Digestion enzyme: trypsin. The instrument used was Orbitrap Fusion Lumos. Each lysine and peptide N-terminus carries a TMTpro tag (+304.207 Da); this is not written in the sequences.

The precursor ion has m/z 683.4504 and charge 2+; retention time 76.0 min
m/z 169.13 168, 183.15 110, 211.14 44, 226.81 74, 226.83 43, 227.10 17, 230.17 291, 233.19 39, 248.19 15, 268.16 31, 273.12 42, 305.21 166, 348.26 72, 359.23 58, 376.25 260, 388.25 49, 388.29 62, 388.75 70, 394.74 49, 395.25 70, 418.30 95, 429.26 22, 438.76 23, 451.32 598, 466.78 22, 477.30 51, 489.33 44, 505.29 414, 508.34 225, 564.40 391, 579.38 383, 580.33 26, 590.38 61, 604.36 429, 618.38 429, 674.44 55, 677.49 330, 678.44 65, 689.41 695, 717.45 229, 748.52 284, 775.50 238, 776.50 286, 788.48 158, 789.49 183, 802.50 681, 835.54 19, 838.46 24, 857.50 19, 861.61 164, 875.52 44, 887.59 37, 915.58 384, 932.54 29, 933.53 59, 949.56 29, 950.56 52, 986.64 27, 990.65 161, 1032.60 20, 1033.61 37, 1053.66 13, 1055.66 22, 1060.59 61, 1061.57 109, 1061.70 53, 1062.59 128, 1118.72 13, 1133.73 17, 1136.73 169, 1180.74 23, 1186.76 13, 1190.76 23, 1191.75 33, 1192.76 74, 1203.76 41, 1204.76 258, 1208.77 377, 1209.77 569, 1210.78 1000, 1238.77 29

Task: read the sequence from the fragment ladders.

For precursor m/z 683.4504 and charge 2+: neutral mass 1364.886 Da.

y ladder from the C-terminus, baseline water + proton = 19.018:
y1 451.32: +432.30 = K(+304.21)
y2 564.40: +113.08 = L/I
y3 677.49: +113.09 = L/I
y4 748.52: +71.03 = A
y5 861.61: +113.09 = L/I
y6 990.65: +129.04 = E
Gap from the last y ion to MH+: 375.24 = A with the terminal +304.21

Take a proton (1.007) as the start and read the b series from the N-terminus:
b1 376.25: +375.24 = A with the terminal +304.21
b2 505.29: +129.04 = E
b3 618.38: +113.09 = L/I
b4 689.41: +71.03 = A
b5 802.50: +113.09 = L/I
b6 915.58: +113.08 = L/I
From the final b ion to the full peptide (MH+, water subtracted): 432.30 = K(+304.21)

The peptide comes out as AELALLK, calculated mass 1364.889 Da. Caveat: nothing in these steps tells L from I.

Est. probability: 0.98
Peak annotations: b4 at 689.41 | b5 at 802.50 | y1 at 451.32 | b3 at 618.38 | b2 at 505.29 | y2 at 564.40 | b6 at 915.58 | y3 at 677.49 | y4 at 748.52 | b1 at 376.25 | intact tag at 305.21 | y5 at 861.61 | y6 at 990.65 | a1 at 348.26 | a3 at 590.38 | precursor-H2O^2+ at 674.44 | a2 at 477.30 | a6 at 887.59
Further peaks fit a co-eluting peptide: LADIASGQPLPVAGK, charge 3, m/z 682.41; its peaks: b2 at 489.33 | y2 at 508.34 | y3 at 579.38 | b3 at 604.36 | b4 at 717.45 | y5 at 775.50 | b5 at 788.48 | b6 at 875.52 | b7 at 932.54 | b8 at 1060.59